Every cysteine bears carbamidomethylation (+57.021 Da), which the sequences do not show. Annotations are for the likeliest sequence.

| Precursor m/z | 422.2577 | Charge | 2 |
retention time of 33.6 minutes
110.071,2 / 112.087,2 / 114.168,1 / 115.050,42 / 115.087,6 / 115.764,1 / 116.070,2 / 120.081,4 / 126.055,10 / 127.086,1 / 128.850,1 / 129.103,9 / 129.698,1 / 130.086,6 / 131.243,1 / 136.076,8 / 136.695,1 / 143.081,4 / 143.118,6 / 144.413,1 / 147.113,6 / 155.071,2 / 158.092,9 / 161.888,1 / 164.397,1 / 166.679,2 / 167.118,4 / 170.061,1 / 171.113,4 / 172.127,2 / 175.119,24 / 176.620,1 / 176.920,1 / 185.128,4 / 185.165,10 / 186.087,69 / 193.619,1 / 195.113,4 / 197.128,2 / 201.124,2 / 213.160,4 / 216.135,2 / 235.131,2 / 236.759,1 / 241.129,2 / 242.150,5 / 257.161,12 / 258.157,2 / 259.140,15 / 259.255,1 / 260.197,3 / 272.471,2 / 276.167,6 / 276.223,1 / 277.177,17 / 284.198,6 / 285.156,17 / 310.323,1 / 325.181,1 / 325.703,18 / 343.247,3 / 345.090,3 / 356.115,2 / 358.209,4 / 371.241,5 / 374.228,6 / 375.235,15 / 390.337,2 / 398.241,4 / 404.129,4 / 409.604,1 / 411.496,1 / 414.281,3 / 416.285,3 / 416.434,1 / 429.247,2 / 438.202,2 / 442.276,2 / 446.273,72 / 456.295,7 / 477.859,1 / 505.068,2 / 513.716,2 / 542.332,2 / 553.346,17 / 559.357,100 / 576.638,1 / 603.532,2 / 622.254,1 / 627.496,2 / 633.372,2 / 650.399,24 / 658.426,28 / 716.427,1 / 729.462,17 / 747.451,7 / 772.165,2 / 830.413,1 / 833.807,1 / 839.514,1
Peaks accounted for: 175.119: y1; 276.167: y2; 375.235: y3; 446.273: y4; 559.357: y5; 658.426: y6; 729.462: y7; 115.050: b1; 186.087: b2; 285.156: b3; 398.241: b4; 258.157: y2-H2O; 259.140: y2-NH3; 358.209: y3-NH3; 429.247: y4-NH3; 542.332: y5-NH3; 158.092: a2; 257.161: a3; 143.118: AV-CO internal; 171.113: AV internal; 185.128: IA internal; 185.165: VI-CO internal; 201.124: VT internal; 213.160: VI internal; 284.198: AVI internal; 112.087: imm(R-NH3)
Assignment: (+43.01)-AAVIAVTR (prob. 99%)
Chemical formula: C36H66N12O11; Calculated mass: 842.4974 Da; Error: +4.1 ppm; Intensity explained: 64%; Cleavages seen: 7 of 7; Source protein: Pyruvate kinase PKLR (PKLR, P30613); Residues: 491-498; Stretches of unproven order: none

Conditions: Species of origin: Homo sapiens. Conditions of this sample: clinical group: histologically normal; time: adult; material: kidney; extract: basic reversed-phase peptide fractionation; method: basic reversed-phase fractionation, LTQ Orbitrap Velos; fraction: 07. The peptides result from digestion with trypsin. The data were collected using HCD fragmentation.